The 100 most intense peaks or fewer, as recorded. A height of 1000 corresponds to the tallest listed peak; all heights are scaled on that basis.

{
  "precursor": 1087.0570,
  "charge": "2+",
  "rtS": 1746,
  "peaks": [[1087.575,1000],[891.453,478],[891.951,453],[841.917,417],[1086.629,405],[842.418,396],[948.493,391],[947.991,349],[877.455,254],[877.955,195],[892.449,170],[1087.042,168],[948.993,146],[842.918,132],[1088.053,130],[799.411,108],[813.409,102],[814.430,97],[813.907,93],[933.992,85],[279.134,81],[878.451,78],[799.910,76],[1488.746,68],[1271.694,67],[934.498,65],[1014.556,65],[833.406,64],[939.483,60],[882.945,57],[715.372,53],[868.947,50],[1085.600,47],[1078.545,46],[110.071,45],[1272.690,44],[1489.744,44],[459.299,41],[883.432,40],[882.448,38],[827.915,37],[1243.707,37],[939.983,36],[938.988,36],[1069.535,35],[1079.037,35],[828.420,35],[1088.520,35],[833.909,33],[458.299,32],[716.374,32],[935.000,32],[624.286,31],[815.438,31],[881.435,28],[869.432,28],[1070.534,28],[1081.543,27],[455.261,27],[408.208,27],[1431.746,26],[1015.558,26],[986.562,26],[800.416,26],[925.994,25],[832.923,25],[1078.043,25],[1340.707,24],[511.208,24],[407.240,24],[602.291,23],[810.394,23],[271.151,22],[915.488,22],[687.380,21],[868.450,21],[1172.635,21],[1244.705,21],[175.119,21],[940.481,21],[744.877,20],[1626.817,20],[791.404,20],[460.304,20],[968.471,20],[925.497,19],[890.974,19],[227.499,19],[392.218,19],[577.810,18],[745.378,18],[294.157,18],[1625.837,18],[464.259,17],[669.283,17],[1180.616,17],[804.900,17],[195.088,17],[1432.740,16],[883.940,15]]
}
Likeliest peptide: RNHGHIVTVASVC(+57.02)GHGVIPY
Estimated confidence: 99%
Modifications: carbamidomethylation on C13 | Chemical formula: C95H149N31O26S | Calculated mass: 2172.1011 Da | Mass error: -0.7 ppm | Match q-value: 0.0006 | From protein: 17beta-estradiol 17-dehydrogenase (HSD17B13, Q29RS1) | Location: 162-181 | Organism: Bos taurus | Cleavage: one end was not made by the enzyme
Peak identities: 279.134: y2 | 392.218: y3 | 271.151: b2 | 408.208: b3 | 602.291: b5 | 715.372: b6 | 814.430: b7 | 915.488: b8 | 1014.556: b9 | 1172.635: b11 | 1271.694: b12 | 1431.746: b13 | 1488.746: b14 | 744.877: b14 2+ | 813.409: b15 2+ | 841.917: b16 2+ | 891.453: b17 2+ | 947.991: b18 2+ | 577.810: b11-H2O 2+ | 804.900: b15-NH3 2+ | 832.923: b16-H2O 2+ | 833.406: b16-NH3 2+ | 882.448: b17-H2O 2+ | 882.945: b17-NH3 2+ | 938.988: b18-H2O 2+ | 939.483: b18-NH3 2+ | 687.380: a6 | 986.562: a9 | 1243.707: a12 | 1078.043: prec-H2O 2+ | 1078.545: prec-NH3 2+ | 195.088: internal HG | 294.157: internal HGV | 407.240: internal GHIV | 110.071: Imm-H | 716.374: b6 isotope | 745.378: b14 2+ isotope | 813.907: b15 2+ isotope | 815.438: b7 isotope | 833.909: b16-NH3 2+ isotope | 842.418: b16 2+ isotope | 842.918: b16 2+ 2nd isotope | 891.951: b17 2+ isotope | 892.449: b17 2+ 2nd isotope | 939.983: b18-NH3 2+ isotope | 940.481: b18-NH3 2+ 2nd isotope | 948.493: b18 2+ isotope | 948.993: b18 2+ 2nd isotope | 1015.558: b9 isotope | 1079.037: prec-NH3 2+ isotope | 1244.705: a12 isotope | 1272.690: b12 isotope | 1432.740: b13 isotope | 1489.744: b14 isotope

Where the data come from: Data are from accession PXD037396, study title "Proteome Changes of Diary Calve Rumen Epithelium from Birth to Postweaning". In terms of species, the sample is from Bos taurus. The study follows how the rumen epithelium of dairy calves changes in protein make-up from birth to after weaning. Male Holstein calves were sampled at day 0, 30, 60 and 90 of age, five per age. Their rumen epithelium was profiled by label-free shotgun proteomics. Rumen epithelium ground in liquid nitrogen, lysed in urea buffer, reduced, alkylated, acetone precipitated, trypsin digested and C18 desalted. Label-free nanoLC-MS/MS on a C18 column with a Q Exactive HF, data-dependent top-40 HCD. Protease: trypsin. MS2 spectra: HCD, acquired on Q Exactive HF.